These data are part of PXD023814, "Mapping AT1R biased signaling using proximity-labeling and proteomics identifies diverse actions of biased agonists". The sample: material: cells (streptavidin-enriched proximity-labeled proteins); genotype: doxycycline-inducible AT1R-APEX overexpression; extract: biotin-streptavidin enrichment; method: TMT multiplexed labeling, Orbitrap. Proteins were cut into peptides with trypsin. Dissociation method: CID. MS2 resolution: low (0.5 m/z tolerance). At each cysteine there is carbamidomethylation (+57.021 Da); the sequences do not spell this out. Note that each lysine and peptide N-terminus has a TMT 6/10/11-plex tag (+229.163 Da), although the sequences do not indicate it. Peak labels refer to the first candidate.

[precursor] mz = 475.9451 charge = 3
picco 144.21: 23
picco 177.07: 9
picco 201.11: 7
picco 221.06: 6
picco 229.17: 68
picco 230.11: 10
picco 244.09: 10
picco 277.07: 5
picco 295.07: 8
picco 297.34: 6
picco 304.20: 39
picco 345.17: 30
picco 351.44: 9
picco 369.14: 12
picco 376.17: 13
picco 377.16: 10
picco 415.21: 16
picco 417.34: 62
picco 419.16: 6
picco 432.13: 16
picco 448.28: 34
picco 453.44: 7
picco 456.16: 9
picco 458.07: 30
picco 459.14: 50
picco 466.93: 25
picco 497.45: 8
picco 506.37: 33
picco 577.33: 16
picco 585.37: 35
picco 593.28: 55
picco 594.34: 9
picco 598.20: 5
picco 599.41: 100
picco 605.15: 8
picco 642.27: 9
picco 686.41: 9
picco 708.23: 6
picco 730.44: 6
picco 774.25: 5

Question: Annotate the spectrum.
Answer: b8++ (599.41), y2 (229.17), y7++ (417.34), b3 (593.28), b7++ (506.37), y3 (415.21), y6++ (369.14), b3 M+1 (594.34), b2 (456.16), b7-H2O++ (497.45), b3++ (297.34)

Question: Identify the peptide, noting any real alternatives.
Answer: LLHPPSHWPL (almost certain, 98%)

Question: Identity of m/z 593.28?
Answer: Ion b3 is the peak at m/z 593.28: the first 3 residues (LLH), charge 1+.

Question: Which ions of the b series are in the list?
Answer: b2, b3, b7 and b8.

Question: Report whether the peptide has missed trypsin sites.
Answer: None.

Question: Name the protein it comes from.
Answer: Catenin beta-1 (CTNNB1, P35222), residues 497 to 506.